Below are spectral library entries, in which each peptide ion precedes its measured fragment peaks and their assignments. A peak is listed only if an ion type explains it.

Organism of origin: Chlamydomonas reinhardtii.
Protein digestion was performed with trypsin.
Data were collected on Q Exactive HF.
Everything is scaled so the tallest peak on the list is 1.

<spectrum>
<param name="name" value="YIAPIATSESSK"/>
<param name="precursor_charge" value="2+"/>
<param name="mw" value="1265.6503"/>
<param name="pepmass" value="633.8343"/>
<mass>129.102 136.076 249.159 277.154 460.238 537.250 638.296 709.335 822.416 919.473 990.506</mass>
<RelativeIntensity>0.111 0.163 0.396 0.237 0.098 0.099 0.281 0.891 0.422 1.000 0.916</RelativeIntensity>
<label>"y1-H2O" "immonium Y" "a2" "b2" "y9²⁺" "y5" "y6" "y7" "y8" "y9" "y10"</label>
</spectrum>
Conf.: 0.99

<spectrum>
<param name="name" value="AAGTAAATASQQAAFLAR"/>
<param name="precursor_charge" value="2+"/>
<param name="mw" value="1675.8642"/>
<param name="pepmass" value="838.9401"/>
<mass>143.084 175.119 226.120 244.128 246.153 283.139 301.151 354.177 425.213 830.416 904.496 991.527 1062.554 1163.617 1234.643 1305.696</mass>
<RelativeIntensity>0.023 0.029 0.017 0.019 0.024 0.033 0.038 0.057 0.072 0.105 0.184 0.590 0.827 1.000 0.811 0.932</RelativeIntensity>
<label>"b2" "y1" "int TAA-H2O" "int TAA" "y2" "b4-H2O" "b4" "b5-H2O" "b6-H2O" "precursor-NH3²⁺" "y8" "y9" "y10" "y11" "y12" "y13"</label>
</spectrum>
Conf.: 0.98

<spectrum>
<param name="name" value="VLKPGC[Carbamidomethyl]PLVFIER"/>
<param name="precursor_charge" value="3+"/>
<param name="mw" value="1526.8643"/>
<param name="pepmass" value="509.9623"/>
<mass>120.081 155.082 175.119 211.144 213.160 315.112 376.710 417.247 443.207 564.313 655.359 663.383</mass>
<RelativeIntensity>0.054 0.012 0.102 0.026 0.035 0.090 0.037 0.059 0.116 0.803 0.216 1.000</RelativeIntensity>
<label>"immonium F" "int PG" "y1" "b4-NH3²⁺" "b2" "int PGC[Carbamidomethyl]" "b7²⁺" "y3" "int KPGC[Carbamidomethyl]" "y4" "b6" "y5"</label>
</spectrum>
Conf.: 0.99